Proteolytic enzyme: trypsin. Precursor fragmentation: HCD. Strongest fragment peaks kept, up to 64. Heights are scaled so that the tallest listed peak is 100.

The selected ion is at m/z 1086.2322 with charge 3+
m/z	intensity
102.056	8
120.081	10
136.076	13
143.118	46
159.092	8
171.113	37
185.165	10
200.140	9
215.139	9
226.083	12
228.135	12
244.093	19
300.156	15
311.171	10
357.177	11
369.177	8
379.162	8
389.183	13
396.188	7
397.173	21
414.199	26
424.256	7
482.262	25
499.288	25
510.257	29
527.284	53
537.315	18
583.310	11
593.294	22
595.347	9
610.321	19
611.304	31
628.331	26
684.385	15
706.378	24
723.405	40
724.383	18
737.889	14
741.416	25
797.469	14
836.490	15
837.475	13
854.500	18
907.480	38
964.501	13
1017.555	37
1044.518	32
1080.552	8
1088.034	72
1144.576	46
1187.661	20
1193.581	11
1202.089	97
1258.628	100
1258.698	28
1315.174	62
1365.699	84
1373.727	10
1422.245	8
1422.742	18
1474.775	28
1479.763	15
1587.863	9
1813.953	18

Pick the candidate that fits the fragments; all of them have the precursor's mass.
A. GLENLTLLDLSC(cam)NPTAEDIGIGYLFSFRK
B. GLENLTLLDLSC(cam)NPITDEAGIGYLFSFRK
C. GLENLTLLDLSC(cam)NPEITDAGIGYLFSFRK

It's C: GLENLTLLDLSC(cam)NPEITDAGIGYLFSFRK.

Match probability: 90%
Fragment assignments: {"537.315": "y4", "684.385": "y5 +F", "797.469": "y6 +L", "1017.555": "y8 +GY", "1187.661": "y10 +GI", "1258.698": "y11 +A", "1373.727": "y12 +D", "1474.775": "y13 +T", "737.889": "y13++", "1587.863": "y14 +I", "1813.953": "y16 +PE", "907.480": "y16++", "964.501": "y17++ +N", "1044.518": "y18++ +C(cam)", "1088.034": "y19++ +S", "1144.576": "y20++ +L", "1202.089": "y21++ +D", "1258.628": "y22++ +L", "1315.174": "y23++ +L", "1365.699": "y24++ +T", "1422.245": "y25++ +L", "171.113": "b2 +GL", "300.156": "b3 +E", "414.199": "b4 +N", "527.284": "b5 +L", "628.331": "b6 +T", "741.416": "b7 +L", "854.500": "b8 +L", "1193.581": "y21-NH3++", "396.188": "b4-H2O", "397.173": "b4-NH3", "510.257": "b5-NH3", "610.321": "b6-H2O", "611.304": "b6-NH3", "723.405": "b7-H2O", "724.383": "b7-NH3", "836.490": "b8-H2O", "837.475": "b8-NH3", "143.118": "a2", "499.288": "a5", "1080.552": "parent-NH3+++", "200.140": "NL-CO internal", "215.139": "LT internal", "226.083": "EN-H2O internal", "228.135": "NL internal", "244.093": "EN internal", "357.177": "LEN internal", "102.056": "immonium E", "120.081": "immonium F", "136.076": "immonium Y", "1422.742": "y25++ isotope"}